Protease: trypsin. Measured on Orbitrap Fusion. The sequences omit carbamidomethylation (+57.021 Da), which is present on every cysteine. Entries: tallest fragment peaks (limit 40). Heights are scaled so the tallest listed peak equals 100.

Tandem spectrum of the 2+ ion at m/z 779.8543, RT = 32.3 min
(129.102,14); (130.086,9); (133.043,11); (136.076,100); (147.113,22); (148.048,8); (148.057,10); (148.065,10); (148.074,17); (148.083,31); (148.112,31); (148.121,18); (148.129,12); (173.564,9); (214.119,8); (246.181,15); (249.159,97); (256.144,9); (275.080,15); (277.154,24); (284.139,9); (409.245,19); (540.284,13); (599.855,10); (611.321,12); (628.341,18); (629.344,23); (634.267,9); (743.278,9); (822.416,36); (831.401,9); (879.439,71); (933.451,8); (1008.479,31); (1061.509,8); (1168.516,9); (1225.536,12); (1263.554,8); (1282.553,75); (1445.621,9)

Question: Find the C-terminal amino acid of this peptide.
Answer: K (lysine).

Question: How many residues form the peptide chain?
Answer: Peptide length = 14 residues.

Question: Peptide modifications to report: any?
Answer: No reportable modification.

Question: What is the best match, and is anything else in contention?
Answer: LYGGCEGPNAMYVK (confident)

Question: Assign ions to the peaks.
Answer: [(129.10, "y1-H2O"), (130.09, "y1-NH3"), (133.04, "imm C(cam)"), (136.08, "imm Y"), (147.11, "y1"), (246.18, "y2"), (249.16, "a2"), (275.08, "int GGC"), (277.15, "b2"), (409.25, "y3"), (540.28, "y4"), (611.32, "y5"), (822.42, "y7"), (879.44, "y8"), (1008.48, "y9"), (1168.52, "y10"), (1225.54, "y11"), (1282.55, "y12"), (1445.62, "y13")]

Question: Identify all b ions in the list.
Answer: b2.